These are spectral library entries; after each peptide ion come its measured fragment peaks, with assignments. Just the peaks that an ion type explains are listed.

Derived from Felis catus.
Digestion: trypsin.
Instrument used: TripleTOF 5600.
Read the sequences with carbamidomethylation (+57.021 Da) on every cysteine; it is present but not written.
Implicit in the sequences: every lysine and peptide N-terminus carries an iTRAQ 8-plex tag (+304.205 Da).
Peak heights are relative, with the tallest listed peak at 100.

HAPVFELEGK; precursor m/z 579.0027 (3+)
mz 110.0723 intens 35 [immonium H]
mz 257.1576 intens 26 [b2++]
mz 305.2119 intens 10 [tag ion]
mz 344.1956 intens 9 [internal-PVF]
mz 414.2772 intens 32 [a1]
mz 442.2709 intens 26 [b1]
mz 451.3145 intens 38 [y1]
mz 485.3143 intens 18 [a2]
mz 508.3383 intens 58 [y2]
mz 513.3073 intens 100 [b2]
mz 610.3628 intens 25 [b3]
mz 619.3672 intens 14 [y3-H2O]
mz 637.3822 intens 24 [y3]
mz 709.4274 intens 50 [b4]
mz 750.4697 intens 8 [y4]
mz 856.4927 intens 10 [b5]
mz 985.5346 intens 16 [b6]
Chance of being right: 0.99

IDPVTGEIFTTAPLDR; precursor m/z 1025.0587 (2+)
mz 175.1187 intens 11 [y1]
mz 305.2087 intens 11 [tag ion]
mz 390.2934 intens 3 [a1]
mz 418.2933 intens 21 [b1]
mz 500.2748 intens 4 [y4]
mz 505.3259 intens 7 [a2]
mz 533.3195 intens 52 [b2]
mz 571.3140 intens 2 [y5]
mz 729.4385 intens 2 [b4]
mz 773.4142 intens 3 [y7]
mz 920.4873 intens 2 [y8]
mz 1016.0441 intens 2 [precursor-H2O++]
mz 1016.5480 intens 4 [b7]
mz 1033.5790 intens 3 [y9]
mz 2049.1077 intens 100 [precursor]
Chance of being right: 0.99

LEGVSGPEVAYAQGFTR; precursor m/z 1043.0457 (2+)
mz 175.1206 intens 4 [y1]
mz 305.2099 intens 7 [tag ion]
mz 390.2995 intens 5 [a1]
mz 418.2946 intens 37 [b1]
mz 519.3356 intens 2 [a2]
mz 547.3310 intens 6 [b2]
mz 604.3582 intens 3 [b3]
mz 703.4221 intens 6 [b4]
mz 790.4613 intens 2 [b5]
mz 913.4507 intens 5 [y8]
mz 1012.5111 intens 2 [y9]
mz 1034.0421 intens 2 [precursor-H2O++]
mz 1238.6366 intens 2 [y11]
mz 1295.6251 intens 2 [y12]
mz 1382.6907 intens 8 [y13]
mz 1481.7260 intens 2 [y14]
mz 2085.0928 intens 100 [precursor]
Chance of being right: 0.99